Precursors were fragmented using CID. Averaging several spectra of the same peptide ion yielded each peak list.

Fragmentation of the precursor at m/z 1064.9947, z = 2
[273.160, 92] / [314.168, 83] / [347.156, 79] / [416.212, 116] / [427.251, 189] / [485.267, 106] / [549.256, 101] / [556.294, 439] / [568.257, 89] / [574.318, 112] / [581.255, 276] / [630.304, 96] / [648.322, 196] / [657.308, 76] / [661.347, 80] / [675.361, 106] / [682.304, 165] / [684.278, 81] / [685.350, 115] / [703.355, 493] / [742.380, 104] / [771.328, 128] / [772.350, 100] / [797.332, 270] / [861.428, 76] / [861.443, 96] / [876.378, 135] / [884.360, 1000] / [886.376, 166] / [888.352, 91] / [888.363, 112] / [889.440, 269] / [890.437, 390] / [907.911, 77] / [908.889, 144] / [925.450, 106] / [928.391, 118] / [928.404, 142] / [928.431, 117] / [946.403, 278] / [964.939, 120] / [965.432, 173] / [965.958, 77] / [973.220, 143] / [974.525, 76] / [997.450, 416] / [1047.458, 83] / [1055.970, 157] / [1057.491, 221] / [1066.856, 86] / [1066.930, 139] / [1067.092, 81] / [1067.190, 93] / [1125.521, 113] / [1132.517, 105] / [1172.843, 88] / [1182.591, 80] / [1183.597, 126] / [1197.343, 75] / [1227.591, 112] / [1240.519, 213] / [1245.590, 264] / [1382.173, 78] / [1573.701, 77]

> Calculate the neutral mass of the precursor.
Result 2127.975 Da; calc: (m/z − 1.00728) × 2.

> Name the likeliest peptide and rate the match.
AELLEFWDQISDTSFDGR - secure

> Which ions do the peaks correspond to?
314.17	b3
347.16	y3
427.25	b4
556.29	b5
581.26	y5
675.36	a6
682.30	y6
685.35	b6-H2O
703.36	b6
797.33	y7
861.44	a7
884.36	y8
889.44	b7
964.94	y16++
965.43	y16++ iso1
997.45	y9
1055.97	precursor-H2O++
1125.52	y10
1132.52	b9
1227.59	b10-H2O
1240.52	y11
1245.59	b10
1573.70	y13

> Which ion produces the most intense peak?
m/z 884.360 is labelled y8, which refers to the last 8 residues (SDTSFDGR), charge 1+.

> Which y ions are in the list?
y3, y5, y6, y7, y8, y9, y10, y11, y13 and y16.

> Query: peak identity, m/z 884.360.
m/z 884.360, ion y8, the last 8 residues (SDTSFDGR), charge 1+.

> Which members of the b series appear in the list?
b3, b4, b5, b6, b7, b9 and b10.